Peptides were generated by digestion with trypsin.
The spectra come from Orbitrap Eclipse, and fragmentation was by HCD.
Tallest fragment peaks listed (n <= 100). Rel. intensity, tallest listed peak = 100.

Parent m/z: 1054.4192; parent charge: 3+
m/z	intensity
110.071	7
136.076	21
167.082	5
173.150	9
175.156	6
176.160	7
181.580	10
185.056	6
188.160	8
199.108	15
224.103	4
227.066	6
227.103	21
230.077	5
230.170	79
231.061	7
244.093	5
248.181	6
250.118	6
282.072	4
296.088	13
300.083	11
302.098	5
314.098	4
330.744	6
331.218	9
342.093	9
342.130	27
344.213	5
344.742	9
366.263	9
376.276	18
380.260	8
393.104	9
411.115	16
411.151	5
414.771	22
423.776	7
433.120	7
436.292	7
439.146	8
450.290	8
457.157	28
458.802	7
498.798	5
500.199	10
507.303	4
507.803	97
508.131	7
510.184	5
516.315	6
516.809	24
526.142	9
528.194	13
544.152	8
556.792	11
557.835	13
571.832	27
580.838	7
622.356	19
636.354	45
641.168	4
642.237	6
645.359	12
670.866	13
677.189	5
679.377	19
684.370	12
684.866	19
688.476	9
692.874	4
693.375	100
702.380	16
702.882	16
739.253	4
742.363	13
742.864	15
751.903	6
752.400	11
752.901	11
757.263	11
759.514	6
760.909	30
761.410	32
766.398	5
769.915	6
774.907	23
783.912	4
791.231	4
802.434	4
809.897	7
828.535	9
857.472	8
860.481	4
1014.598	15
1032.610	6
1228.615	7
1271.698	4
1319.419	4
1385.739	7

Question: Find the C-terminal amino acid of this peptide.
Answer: D = aspartate.

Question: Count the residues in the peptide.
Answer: Number of residues: 23.

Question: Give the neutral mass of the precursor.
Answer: 3160.236 Da. Working: subtract the proton mass 1.00728 from the m/z, then multiply by 3.

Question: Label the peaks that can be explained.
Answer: b1 at 331.218, b2 at 688.476, b2++ at 344.742, b3 at 759.514, b3++ at 380.260, b6++ at 556.792, b9++ at 742.363, y2-H2O at 231.061, y4-H3PO4 at 433.120, y6-H3PO4 at 677.189, y7-H3PO4 at 791.231, b4-H3PO4 at 828.535, b4-H3PO4++ at 414.771, b5-H3PO4++ at 450.290, b6-H3PO4 at 1014.598, b6-H3PO4++ at 507.803, b7-H3PO4++ at 571.832, b8-H3PO4 at 1271.698, b8-H3PO4++ at 636.354, b9-H3PO4 at 1385.739, b9-H3PO4++ at 693.375, b10-H3PO4++ at 774.907, internal-DDA at 302.098, internal-PED at 342.130, internal-PEDD at 457.157, internal-PEDDA at 528.194, internal-PEDDAN at 642.237, imm(Y) at 136.076, intact tag at 230.170, b9++ isotope at 742.864

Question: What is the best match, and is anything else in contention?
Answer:
* (tmt)-TK(tmt)AS(ph)ADQENYVPEDDANDES(ph)DDD | 98%

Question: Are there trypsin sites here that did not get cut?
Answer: 1, C-terminal to K2.

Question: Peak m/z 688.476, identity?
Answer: m/z 688.476 is due to b2, that is, the first 2 residues (TK), charge 1+.